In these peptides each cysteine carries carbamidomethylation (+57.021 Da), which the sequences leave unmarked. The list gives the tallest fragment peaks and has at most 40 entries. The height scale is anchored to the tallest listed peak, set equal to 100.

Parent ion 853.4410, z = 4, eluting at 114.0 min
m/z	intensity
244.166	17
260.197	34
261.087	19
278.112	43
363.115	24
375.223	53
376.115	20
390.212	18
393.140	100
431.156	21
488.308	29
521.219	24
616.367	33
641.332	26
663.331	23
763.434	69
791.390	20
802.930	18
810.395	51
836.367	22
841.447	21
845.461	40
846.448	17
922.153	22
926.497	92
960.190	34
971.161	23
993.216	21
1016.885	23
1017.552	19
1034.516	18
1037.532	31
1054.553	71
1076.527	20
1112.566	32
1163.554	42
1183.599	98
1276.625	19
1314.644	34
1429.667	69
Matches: unassigned

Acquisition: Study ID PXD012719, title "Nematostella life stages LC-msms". The sample material stems from Nematostella vectensis. Protease: trypsin. Spectra were recorded on Q Exactive using HCD fragmentation.